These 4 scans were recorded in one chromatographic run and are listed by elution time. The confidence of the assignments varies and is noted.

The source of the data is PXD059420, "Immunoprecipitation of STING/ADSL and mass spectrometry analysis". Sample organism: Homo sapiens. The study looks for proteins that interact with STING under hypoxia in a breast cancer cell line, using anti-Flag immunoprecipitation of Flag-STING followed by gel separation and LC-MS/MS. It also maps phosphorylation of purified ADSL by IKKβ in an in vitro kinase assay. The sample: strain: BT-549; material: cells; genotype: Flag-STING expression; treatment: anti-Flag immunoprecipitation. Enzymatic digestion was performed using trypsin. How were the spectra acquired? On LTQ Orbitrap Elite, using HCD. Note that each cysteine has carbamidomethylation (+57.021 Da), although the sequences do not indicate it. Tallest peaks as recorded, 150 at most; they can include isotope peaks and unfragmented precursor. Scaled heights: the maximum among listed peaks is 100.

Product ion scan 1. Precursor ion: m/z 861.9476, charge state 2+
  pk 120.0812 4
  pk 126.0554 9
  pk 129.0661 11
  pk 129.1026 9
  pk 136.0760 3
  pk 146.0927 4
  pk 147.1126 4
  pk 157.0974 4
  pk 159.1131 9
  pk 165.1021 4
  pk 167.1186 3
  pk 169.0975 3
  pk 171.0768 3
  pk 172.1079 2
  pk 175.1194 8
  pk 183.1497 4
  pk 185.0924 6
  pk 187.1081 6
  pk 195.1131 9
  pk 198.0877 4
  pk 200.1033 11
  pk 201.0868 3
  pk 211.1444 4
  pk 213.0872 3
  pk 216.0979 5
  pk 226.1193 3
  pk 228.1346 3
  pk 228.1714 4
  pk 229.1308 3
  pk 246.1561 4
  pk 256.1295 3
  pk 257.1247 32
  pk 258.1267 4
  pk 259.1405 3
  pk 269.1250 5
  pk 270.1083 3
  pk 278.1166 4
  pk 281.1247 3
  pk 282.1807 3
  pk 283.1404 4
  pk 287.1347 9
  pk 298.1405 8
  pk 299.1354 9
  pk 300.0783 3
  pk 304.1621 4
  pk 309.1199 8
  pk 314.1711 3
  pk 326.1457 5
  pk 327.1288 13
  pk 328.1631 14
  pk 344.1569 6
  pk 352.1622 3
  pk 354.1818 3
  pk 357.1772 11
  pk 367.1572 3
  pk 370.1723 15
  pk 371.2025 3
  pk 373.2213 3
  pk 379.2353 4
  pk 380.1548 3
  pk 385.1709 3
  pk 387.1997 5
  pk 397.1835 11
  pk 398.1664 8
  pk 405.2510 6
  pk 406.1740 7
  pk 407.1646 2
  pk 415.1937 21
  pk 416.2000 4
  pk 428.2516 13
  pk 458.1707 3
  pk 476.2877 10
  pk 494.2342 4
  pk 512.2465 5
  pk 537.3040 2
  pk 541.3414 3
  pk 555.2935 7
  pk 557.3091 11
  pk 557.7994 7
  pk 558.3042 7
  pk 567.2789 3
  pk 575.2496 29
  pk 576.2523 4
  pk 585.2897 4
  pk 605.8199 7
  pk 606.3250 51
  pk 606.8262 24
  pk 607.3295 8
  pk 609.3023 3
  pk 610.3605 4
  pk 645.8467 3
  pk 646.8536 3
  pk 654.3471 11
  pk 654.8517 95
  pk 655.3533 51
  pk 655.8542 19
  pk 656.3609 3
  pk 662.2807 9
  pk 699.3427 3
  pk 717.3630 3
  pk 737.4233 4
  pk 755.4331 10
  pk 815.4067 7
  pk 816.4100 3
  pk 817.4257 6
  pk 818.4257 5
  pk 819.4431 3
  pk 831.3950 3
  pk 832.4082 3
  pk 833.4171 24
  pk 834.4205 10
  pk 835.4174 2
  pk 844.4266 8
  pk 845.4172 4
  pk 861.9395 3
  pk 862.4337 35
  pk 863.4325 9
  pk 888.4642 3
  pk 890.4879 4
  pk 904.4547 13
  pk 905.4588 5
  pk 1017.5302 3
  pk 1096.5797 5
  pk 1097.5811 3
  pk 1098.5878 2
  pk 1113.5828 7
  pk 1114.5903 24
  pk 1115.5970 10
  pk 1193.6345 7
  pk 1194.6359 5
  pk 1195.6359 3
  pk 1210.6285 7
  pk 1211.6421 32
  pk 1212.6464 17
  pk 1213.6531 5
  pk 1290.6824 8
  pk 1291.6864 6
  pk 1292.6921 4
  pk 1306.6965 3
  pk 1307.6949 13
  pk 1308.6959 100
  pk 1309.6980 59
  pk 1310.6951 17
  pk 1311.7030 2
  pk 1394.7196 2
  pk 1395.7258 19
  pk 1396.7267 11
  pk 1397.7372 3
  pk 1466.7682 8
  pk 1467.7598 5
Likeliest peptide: GAQASPPPIAP[Oxidation]YPSPTR (prob. 65%) / GAQASPPPIAPYP[Oxidation]SPTR (prob. 10%) / another sequence or form (prob. 25%)
Fragment assignments, assuming the first: 175.1194 -> y1, 373.2213 -> y3, 557.3091 -> y5, 833.4171 -> y7, 904.4547 -> y8, 1017.5302 -> y9, 1114.5903 -> y10, 557.7994 -> y10++, 1211.6421 -> y11, 606.3250 -> y11++, 1308.6959 -> y12, 654.8517 -> y12++, 1395.7258 -> y13, 1466.7682 -> y14, 129.0661 -> b2, 257.1247 -> b3, 328.1631 -> b4, 415.1937 -> b5, 512.2465 -> b6, 609.3023 -> b7, 819.4431 -> b9, 259.1405 -> y2-NH3, 815.4067 -> y7-H2O, 1096.5797 -> y10-H2O, 1193.6345 -> y11-H2O, 1290.6824 -> y12-H2O, 645.8467 -> y12-H2O++, 397.1835 -> b5-H2O, 398.1664 -> b5-NH3, 494.2342 -> b6-H2O, 229.1308 -> a3, 387.1997 -> a5, 157.0974 -> SP-CO internal, 167.1186 -> PP-CO internal, 172.1079 -> AQ-CO internal, 183.1497 -> PI-CO internal, 185.0924 -> SP internal, 195.1131 -> PP internal, 200.1033 -> AQ internal, 211.1444 -> PI internal, 256.1295 -> ASP internal, 269.1250 -> QAS-H2O internal, 282.1807 -> PIA internal, 287.1347 -> QAS internal, 379.2353 -> PPIA internal, 405.2510 -> PPPI internal, 476.2877 -> PPPIA internal, 136.0760 -> imm(Y), 258.1267 -> b3 13C, 416.2000 -> b5 13C, 558.3042 -> y10++ 13C, 606.8262 -> y11++ 13C, 607.3295 -> y11++ 13C2, 655.3533 -> y12++ 13C, 655.8542 -> y12++ 13C2, 656.3609 -> y12++ 13C3, 816.4100 -> y7-H2O 13C, 834.4205 -> y7 13C, 835.4174 -> y7 13C2, 905.4588 -> y8 13C, 1097.5811 -> y10-H2O 13C, 1098.5878 -> y10-H2O 13C2, 1115.5970 -> y10 13C, 1194.6359 -> y11-H2O 13C, 1195.6359 -> y11-H2O 13C2, 1212.6464 -> y11 13C, 1213.6531 -> y11 13C2, 1291.6864 -> y12-H2O 13C, 1292.6921 -> y12-H2O 13C2, 1309.6980 -> y12 13C, 1310.6951 -> y12 13C2, 1311.7030 -> y12 13C3, 1396.7267 -> y13 13C, 1397.7372 -> y13 13C2, 1467.7598 -> y14 13C

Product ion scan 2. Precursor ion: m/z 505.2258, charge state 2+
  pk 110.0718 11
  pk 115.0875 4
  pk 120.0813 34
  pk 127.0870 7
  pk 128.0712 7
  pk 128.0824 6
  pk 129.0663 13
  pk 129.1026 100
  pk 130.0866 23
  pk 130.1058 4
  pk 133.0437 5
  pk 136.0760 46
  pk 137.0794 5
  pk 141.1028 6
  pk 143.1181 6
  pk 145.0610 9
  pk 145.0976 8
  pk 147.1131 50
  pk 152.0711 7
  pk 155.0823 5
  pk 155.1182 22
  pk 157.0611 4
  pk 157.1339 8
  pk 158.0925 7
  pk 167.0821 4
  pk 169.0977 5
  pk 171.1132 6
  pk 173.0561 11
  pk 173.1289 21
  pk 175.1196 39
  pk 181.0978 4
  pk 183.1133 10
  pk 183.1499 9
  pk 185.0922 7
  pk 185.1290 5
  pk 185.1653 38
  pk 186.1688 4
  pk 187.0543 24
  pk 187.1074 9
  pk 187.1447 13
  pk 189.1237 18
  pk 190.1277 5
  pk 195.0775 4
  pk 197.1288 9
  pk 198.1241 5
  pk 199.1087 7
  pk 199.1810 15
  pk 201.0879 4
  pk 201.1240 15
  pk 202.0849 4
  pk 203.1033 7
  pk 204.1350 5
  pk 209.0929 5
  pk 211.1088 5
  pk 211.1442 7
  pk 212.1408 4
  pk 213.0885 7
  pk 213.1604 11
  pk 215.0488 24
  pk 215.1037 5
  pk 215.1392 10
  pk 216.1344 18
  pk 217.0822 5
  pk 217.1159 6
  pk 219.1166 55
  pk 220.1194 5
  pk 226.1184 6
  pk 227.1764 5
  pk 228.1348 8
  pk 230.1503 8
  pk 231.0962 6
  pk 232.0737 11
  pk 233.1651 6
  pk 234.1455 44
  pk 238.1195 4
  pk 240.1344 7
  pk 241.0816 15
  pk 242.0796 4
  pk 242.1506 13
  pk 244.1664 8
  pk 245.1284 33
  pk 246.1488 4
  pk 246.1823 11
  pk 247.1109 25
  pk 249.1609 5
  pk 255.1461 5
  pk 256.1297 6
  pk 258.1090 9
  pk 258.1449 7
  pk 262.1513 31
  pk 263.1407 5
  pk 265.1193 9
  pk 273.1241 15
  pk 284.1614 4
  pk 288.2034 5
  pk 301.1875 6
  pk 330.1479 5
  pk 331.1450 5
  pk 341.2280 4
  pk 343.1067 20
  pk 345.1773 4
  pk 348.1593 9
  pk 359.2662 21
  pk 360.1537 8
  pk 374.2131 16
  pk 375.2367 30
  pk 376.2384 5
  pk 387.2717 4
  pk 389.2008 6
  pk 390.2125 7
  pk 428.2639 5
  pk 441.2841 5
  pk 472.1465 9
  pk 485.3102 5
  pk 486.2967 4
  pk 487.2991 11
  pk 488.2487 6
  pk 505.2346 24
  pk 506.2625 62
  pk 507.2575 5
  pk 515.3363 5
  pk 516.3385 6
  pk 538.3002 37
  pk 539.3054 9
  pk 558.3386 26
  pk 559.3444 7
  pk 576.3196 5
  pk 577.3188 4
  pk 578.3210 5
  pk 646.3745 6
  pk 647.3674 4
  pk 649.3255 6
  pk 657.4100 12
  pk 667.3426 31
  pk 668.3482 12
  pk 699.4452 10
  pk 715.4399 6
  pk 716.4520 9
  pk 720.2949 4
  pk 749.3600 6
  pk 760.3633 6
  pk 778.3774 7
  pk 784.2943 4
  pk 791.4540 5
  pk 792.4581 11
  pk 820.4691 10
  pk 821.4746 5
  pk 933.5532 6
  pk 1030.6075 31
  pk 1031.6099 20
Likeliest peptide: CAQ[Ammonia-loss]EYLSR (prob. 75%) / another sequence or form (prob. 25%)
Fragment assignments: 175.1196 -> y1, 262.1513 -> y2, 375.2367 -> y3, 538.3002 -> y4, 667.3426 -> y5, 778.3774 -> y6, 232.0737 -> b2, 343.1067 -> b3, 472.1465 -> b4, 158.0925 -> y1-NH3, 245.1284 -> y2-NH3, 649.3255 -> y5-H2O, 760.3633 -> y6-H2O, 133.0437 -> a1, 136.0760 -> imm(Y), 137.0794 -> imm(Y) 13C, 376.2384 -> y3 13C, 539.3054 -> y4 13C, 668.3482 -> y5 13C

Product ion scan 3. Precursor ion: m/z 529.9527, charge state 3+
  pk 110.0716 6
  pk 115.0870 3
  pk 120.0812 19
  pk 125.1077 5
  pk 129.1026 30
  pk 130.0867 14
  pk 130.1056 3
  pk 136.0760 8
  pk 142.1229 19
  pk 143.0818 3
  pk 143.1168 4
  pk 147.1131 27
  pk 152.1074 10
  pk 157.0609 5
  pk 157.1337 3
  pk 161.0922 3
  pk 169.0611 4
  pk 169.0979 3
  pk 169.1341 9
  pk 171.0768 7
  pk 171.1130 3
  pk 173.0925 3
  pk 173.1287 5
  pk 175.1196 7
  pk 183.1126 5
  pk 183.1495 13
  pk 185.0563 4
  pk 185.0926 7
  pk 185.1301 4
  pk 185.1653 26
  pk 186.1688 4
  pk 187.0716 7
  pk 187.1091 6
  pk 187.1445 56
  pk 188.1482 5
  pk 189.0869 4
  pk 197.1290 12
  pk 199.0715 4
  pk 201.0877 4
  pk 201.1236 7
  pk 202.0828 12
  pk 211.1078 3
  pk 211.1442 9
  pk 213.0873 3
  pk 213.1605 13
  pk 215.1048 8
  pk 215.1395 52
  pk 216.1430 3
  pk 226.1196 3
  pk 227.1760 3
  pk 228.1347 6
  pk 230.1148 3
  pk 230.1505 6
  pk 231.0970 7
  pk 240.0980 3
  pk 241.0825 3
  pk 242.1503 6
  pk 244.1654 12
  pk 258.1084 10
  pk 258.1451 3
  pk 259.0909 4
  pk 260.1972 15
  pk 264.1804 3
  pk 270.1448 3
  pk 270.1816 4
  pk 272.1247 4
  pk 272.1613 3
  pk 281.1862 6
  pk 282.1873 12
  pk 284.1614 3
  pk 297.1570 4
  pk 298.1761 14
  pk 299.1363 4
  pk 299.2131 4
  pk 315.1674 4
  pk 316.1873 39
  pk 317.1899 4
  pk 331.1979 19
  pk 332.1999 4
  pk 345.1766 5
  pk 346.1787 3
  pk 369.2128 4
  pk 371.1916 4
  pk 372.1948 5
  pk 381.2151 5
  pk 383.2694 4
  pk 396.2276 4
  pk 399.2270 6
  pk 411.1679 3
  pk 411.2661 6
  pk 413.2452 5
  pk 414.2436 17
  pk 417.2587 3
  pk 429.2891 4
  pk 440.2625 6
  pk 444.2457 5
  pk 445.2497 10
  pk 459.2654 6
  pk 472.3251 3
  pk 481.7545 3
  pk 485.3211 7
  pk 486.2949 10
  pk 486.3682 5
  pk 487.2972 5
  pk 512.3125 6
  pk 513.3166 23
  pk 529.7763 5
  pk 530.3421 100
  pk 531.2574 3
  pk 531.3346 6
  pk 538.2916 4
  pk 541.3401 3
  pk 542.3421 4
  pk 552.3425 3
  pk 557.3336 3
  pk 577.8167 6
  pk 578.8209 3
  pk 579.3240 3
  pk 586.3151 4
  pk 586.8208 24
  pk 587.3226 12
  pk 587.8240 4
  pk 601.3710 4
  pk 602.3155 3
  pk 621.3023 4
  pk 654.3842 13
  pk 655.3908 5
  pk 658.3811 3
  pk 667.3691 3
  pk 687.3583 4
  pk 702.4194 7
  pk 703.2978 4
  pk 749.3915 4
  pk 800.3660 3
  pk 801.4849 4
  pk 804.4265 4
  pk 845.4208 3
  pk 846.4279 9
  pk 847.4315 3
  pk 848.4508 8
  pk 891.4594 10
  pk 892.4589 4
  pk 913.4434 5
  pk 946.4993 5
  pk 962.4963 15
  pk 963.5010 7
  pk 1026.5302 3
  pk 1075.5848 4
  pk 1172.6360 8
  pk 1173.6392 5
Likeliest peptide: LTSNPLASH[Oxidation]DYILK (prob. 70%) / another sequence or form (prob. 30%)
Fragment assignments: 147.1131 -> y1, 260.1972 -> y2, 187.1445 -> y3++, 804.4265 -> y6, 891.4594 -> y7, 962.4963 -> y8, 481.7545 -> y8++, 1075.5848 -> y9, 538.2916 -> y9++, 1172.6360 -> y10, 586.8208 -> y10++, 687.3583 -> y12++, 215.1395 -> b2, 129.1026 -> y1-H2O, 130.0867 -> y1-NH3, 577.8167 -> y10-H2O++, 197.1290 -> b2-H2O, 284.1614 -> b3-H2O, 272.1613 -> LAS internal, 299.1363 -> SNP internal, 369.2128 -> PLAS internal, 396.2276 -> NPLA internal, 110.0716 -> imm(H), 136.0760 -> imm(Y), 130.1056 -> y1-H2O 13C, 216.1430 -> b2 13C, 587.3226 -> y10++ 13C, 587.8240 -> y10++ 13C2, 892.4589 -> y7 13C, 963.5010 -> y8 13C, 1173.6392 -> y10 13C

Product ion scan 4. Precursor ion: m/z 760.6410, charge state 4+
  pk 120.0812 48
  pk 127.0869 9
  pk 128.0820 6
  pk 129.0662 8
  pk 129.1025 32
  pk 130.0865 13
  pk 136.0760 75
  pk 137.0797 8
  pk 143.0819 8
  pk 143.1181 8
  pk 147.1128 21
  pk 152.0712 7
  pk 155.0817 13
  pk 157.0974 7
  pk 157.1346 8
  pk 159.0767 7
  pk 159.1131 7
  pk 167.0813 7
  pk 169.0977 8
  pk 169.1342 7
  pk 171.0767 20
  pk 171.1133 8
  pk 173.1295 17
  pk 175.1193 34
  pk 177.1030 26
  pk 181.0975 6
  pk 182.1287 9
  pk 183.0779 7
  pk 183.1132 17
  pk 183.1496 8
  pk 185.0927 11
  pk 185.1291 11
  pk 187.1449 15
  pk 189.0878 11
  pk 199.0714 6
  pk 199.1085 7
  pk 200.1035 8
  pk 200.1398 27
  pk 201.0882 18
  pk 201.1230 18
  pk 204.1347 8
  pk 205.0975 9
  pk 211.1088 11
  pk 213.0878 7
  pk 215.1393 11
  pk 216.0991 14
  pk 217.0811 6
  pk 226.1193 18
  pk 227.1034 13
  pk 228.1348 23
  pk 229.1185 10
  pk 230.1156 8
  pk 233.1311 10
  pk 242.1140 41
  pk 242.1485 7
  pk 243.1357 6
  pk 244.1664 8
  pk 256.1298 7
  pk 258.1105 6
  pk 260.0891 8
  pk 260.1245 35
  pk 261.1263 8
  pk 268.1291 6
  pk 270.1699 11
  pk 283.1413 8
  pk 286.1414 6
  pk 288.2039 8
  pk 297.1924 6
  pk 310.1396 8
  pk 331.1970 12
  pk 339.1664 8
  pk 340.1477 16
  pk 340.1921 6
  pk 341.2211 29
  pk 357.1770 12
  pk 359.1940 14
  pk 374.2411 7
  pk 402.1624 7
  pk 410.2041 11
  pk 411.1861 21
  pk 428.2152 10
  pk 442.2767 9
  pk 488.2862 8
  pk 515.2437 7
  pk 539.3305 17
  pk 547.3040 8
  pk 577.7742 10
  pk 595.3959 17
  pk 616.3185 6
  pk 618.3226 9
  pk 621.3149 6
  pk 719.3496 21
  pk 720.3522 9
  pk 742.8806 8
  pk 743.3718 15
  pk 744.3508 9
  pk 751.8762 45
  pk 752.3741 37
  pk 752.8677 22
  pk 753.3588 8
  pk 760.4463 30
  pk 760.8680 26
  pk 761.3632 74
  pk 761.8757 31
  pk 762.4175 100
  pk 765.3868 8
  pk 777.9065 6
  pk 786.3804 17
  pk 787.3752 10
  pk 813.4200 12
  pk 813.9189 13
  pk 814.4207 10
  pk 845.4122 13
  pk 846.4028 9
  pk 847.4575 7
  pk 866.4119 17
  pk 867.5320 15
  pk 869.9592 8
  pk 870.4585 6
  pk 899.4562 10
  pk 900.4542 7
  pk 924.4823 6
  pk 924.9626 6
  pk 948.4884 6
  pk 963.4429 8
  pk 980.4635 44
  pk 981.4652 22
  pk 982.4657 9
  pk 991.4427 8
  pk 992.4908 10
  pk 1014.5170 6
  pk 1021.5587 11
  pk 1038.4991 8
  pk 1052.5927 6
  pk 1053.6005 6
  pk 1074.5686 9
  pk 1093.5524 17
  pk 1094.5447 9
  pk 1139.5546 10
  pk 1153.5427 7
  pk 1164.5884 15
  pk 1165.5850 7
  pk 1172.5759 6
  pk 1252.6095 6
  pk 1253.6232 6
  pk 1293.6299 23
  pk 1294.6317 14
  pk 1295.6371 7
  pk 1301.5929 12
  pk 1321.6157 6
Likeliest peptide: RLEASDGGLDSAELAAELGM[Oxidation]EHQAVVGAVK (prob. 30%) / RLEASDGGLDSAELAAELGMEH[Oxidation]QAVVGAVK (prob. 5%) / another sequence or form (prob. 65%)
Fragment assignments, assuming the first: 147.1128 -> y1, 159.1131 -> y3++, 374.2411 -> y4, 621.3149 -> y12++, 777.9065 -> y15++, 813.4200 -> y16++, 869.9592 -> y17++, 786.3804 -> b8, 899.4562 -> b9, 1172.5759 -> b12, 1301.5929 -> b13, 743.3718 -> b15++, 129.1025 -> y1-H2O, 130.0865 -> y1-NH3, 127.0869 -> b2-NH3++, 577.7742 -> b12-H2O++, 813.9189 -> y16++ 13C, 814.4207 -> y16++ 13C2, 870.4585 -> y17++ 13C, 900.4542 -> b9 13C